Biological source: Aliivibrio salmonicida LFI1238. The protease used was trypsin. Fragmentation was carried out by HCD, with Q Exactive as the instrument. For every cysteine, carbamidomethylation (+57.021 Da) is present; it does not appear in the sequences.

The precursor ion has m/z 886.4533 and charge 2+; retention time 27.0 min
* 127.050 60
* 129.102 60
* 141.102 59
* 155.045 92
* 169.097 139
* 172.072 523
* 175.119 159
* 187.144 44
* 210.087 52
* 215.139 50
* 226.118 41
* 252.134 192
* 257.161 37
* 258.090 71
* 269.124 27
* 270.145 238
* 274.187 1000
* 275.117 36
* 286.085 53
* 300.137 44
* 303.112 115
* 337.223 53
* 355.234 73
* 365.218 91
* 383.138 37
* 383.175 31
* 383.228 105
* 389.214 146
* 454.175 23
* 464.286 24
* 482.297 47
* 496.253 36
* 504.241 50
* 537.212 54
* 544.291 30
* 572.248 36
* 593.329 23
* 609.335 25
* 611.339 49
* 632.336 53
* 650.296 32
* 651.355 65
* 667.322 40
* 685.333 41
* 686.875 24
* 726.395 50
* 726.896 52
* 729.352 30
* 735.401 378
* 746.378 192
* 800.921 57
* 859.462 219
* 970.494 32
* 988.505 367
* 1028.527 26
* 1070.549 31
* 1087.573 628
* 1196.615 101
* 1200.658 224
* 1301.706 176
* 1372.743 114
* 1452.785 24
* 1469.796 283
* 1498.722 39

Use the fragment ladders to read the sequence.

With m/z 886.4533 and charge 2+, the precursor has a neutral mass of 1770.892 Da.

y ladder, read from the C-terminal end, beginning with water plus a proton (19.018):
y1 175.119: +156.101 = R
y2 274.187: +99.068 = V
y3 389.214: +115.027 = D
y4 504.241: +115.027 = D
y5 632.336: +128.095 = K
y6 746.378: +114.042 = N
y7 859.462: +113.084 = L/I
y8 988.505: +129.043 = E
y9 1087.573: +99.068 = V
y10 1200.658: +113.085 = L/I
y11 1301.706: +101.048 = T
y12 1372.743: +71.037 = A
y13 1469.796: +97.053 = P
Remainder from the last y ion to MH+: 302.10 = a gap of unknown composition

Beginning at a proton (1.007), read the b ions from the N-terminus:
b2 172.072: +171.065 = a gap that could be G + N
b3 303.112: +131.040 = M
b(n) 572.248: +269.136 = a gap of unknown composition
b(n) 685.333: +113.085 = L/I
b(n) 1498.722: +813.389 = a gap of unknown composition
Last b -> MH+ - H2O (whole peptide): 255.17 = a gap that could be R + V

So far the sequence reads <171.065>MPATLVELNKDDVR, with masses in place of the unread parts. L stands for leucine or isoleucine, which have the same mass.

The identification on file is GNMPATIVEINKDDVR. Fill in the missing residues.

171.065 = GN (calculated 171.064)
Peptide mass: 1770.893 Da (calculated).

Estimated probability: 99%
Peak assignments:
y2 274.187
y9 1087.573
b2 172.072
y13 2+ 735.401
y8 988.505
y13 1469.796
PAT internal 270.145
y10 1200.658
y7 859.462
y6 746.378
PAT-H2O internal 252.134
y11 1301.706
y1 175.119
y3 389.214
PA internal 169.097
b3 303.112
y12 1372.743
PATI internal 383.228
b2-NH3 155.045
y11 2+ 651.355
PA-CO internal 141.102
y14 2+ 800.921
y5 632.336
b3-NH3 286.085
y13-H2O 2+ isotope 726.896
y4 504.241
TI internal 215.139
y13-H2O 2+ 726.395
PATIVE internal 611.339
PATIV internal 482.297
TI-CO internal 187.144
MPA internal 300.137
b7 685.333
b7-H2O 667.322
b14 1498.722
y2-NH3 257.161
b4-NH3 383.138
b6 572.248
a3 275.117
y8-H2O 970.494
y9-NH3 1070.549
y9 2+ 544.291
y6-NH3 729.352
y12 2+ 686.875
b5-NH3 454.175